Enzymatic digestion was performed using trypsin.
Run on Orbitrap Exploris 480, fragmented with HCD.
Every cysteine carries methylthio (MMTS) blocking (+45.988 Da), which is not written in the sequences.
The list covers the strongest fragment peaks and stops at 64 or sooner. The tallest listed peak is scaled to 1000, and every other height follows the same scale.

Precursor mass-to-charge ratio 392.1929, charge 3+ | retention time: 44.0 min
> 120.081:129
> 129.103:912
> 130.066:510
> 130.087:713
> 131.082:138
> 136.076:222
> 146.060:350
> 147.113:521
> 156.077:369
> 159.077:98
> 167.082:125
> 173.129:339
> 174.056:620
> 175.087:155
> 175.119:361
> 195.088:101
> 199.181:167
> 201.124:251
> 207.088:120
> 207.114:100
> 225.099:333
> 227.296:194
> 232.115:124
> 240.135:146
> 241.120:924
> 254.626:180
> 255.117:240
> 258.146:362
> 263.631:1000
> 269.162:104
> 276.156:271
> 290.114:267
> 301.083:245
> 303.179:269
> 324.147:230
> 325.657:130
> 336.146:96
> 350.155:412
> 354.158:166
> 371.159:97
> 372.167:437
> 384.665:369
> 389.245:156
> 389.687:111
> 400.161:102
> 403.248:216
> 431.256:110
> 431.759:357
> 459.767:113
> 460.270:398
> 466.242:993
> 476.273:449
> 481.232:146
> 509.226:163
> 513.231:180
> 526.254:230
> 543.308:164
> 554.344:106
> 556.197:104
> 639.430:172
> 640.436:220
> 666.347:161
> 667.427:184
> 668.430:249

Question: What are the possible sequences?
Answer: HSFHW[Trp->Kynurenin]SLEK - 90%

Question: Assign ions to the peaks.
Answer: imm F at 120.081 | y_1-18 at 129.103 | y_1-17 at 130.087 | y_1 at 147.113 | b_2-18 at 207.088 | b_2 at 225.099 | b_4^2+ at 255.117 | y_2-18 at 258.146 | y_2 at 276.156 | b_5^2+ at 350.155 | b_3-18 at 354.158 | b_3 at 372.167 | b_6-18^2+ at 384.665 | y_3 at 389.245 | y_4 at 476.273 | a_4 at 481.232 | b_4 at 509.226 | y_5 at 666.347

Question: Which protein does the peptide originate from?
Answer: Acetyl-CoA carboxylase 1 (ACC1, Q38970), residues 1241 to 1249 (other genes whose proteins hold it: 3).

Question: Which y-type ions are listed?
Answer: y1, y2, y3, y4 and y5.

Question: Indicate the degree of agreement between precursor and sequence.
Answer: Taking 392.1928 as the calculated m/z, the error equals +0.1 ppm.